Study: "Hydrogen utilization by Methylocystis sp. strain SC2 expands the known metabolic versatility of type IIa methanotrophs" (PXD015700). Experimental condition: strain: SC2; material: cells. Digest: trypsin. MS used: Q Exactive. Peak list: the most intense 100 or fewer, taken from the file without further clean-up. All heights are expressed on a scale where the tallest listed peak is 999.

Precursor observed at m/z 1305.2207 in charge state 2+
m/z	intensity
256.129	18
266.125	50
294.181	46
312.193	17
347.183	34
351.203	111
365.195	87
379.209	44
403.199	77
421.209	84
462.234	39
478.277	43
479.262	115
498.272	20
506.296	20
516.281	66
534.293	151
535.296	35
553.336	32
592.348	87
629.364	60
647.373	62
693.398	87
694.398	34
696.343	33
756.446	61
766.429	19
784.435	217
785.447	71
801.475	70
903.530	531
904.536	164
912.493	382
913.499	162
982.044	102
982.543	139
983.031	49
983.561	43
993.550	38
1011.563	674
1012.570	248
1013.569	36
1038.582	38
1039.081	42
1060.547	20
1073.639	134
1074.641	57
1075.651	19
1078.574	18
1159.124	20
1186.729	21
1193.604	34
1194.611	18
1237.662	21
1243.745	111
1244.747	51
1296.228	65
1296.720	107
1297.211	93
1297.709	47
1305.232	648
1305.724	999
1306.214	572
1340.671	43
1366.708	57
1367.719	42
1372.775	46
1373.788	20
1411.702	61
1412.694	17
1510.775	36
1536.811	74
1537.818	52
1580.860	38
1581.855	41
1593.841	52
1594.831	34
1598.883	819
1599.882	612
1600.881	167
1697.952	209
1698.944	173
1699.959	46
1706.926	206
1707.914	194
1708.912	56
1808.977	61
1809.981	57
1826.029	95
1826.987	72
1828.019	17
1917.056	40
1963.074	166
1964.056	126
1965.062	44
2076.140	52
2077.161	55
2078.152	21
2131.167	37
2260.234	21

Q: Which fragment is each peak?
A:
m/z 294.181: y2
m/z 351.203: y3
m/z 479.262: y4
m/z 592.348: y5
m/z 693.398: y6
m/z 903.530: y8
m/z 1073.639: y10
m/z 1186.729: y11
m/z 1243.745: y12
m/z 1372.775: y13
m/z 1598.883: y15
m/z 1697.952: y16
m/z 1826.029: y17
m/z 1963.074: y18
m/z 982.044: y18^2
m/z 2076.140: y19
m/z 1038.582: y19^2
m/z 421.209: b4
m/z 534.293: b5
m/z 647.373: b6
m/z 784.435: b7
m/z 912.493: b8
m/z 1011.563: b9
m/z 1237.662: b11
m/z 1366.708: b12
m/z 1536.811: b14
m/z 1593.841: b15
m/z 1706.926: b16
m/z 1917.056: b18
m/z 2131.167: b20
m/z 462.234: y4-NH3
m/z 1580.860: y15-H2O
m/z 1581.855: y15-NH3
m/z 1808.977: y17-NH3
m/z 256.129: b3-H2O
m/z 403.199: b4-H2O
m/z 516.281: b5-H2O
m/z 629.364: b6-H2O
m/z 766.429: b7-H2O
m/z 993.550: b9-H2O
m/z 506.296: a5
m/z 756.446: a7
m/z 1296.228: precursor-H2O^2
m/z 1305.232: precursor^2
m/z 266.125: int. HQ
m/z 312.193: int. PLT
m/z 365.195: int. HQV
m/z 379.209: int. IHQ
m/z 478.277: int. IHQV
m/z 553.336: int. PLTLQ
m/z 535.296: b5 iso1
m/z 694.398: y6 iso1
m/z 904.536: y8 iso1
m/z 913.499: b8 iso1
m/z 982.543: y18^2 iso1
m/z 1012.570: b9 iso1
m/z 1013.569: b9 iso2
m/z 1039.081: y19^2 iso1
m/z 1074.641: y10 iso1
m/z 1075.651: y10 iso2
m/z 1244.747: y12 iso1
m/z 1296.720: precursor-H2O^2 iso1
m/z 1297.211: precursor-H2O^2 iso2
m/z 1297.709: precursor-H2O^2 iso3
m/z 1305.724: precursor^2 iso1
m/z 1367.719: b12 iso1
m/z 1373.788: y13 iso1
m/z 1537.818: b14 iso1
m/z 1594.831: b15 iso1
m/z 1599.882: y15 iso1
m/z 1600.881: y15 iso2
m/z 1698.944: y16 iso1
m/z 1699.959: y16 iso2
m/z 1809.981: y17-NH3 iso1

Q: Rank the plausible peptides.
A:
* TATFIIHQVPEEGIGLPLTLQGFK, 99%

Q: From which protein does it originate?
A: Invasion associated locus B family protein (LMG27198_34450, A0A9W6GWM9, Methylocystis echinoides), residues 146 to 169; the same sequence is also encoded elsewhere (other genes: 2).

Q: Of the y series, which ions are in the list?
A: y2, y3, y4, y5, y6, y8, y10, y11, y12, y13, y15, y16, y17, y18 and y19.

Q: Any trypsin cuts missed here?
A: No site was missed.